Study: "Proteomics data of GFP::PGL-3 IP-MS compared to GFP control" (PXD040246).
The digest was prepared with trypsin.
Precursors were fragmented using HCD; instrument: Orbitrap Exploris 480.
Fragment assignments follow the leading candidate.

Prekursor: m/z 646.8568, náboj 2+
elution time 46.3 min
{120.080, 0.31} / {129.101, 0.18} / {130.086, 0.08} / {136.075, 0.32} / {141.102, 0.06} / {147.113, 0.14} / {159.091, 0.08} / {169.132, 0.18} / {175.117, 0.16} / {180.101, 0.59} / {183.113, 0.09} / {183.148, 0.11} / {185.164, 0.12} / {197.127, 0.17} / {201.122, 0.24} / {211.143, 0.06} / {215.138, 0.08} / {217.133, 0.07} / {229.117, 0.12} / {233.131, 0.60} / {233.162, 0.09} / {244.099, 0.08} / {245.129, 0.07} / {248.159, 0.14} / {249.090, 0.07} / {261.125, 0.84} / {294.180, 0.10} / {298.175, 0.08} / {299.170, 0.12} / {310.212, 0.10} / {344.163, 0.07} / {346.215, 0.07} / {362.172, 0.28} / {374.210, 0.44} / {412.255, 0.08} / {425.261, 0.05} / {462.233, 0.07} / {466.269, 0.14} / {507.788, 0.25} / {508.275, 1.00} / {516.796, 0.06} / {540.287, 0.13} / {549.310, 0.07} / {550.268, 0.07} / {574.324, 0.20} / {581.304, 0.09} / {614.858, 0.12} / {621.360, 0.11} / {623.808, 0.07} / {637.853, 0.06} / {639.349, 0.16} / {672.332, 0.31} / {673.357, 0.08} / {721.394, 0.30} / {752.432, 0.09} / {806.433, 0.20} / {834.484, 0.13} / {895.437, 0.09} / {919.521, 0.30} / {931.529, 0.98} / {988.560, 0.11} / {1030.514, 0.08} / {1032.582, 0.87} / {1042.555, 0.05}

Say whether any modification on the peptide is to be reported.
Yes, this peptide carries oxidation on M2.

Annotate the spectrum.
y1	175.117
y5	574.324
y6	721.394
y7	834.484
y8	931.529
y8(2+)	466.269
y9	1032.582
y9(2+)	516.796
b2	261.125
b3	362.172
y9-H2O(2+)	507.788
y9-NH3(2+)	508.275
y10-H2O(2+)	581.304
b2-CH4SO	197.127
b3-CH4SO	298.175
b3-H2O	344.163
b9-NH3	1030.514
a2	233.131
prec-H2O(2+)	637.853
internal PL-CO	183.148
internal PL	211.143
internal M[Oxidation]T	249.090
imm. F	120.080

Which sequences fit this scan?
IM[Oxidation]TPLFSQIAR - very strong, 99%

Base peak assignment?
m/z 508.275 = y9-NH3(2+); the last 9 residues (TPLFSQIAR), charge 2+ after loss of ammonia.

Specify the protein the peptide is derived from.
Serine/threonine protein phosphatase 2A regulatory subunit (pptr-2, A9UJN4), residues 394 to 404.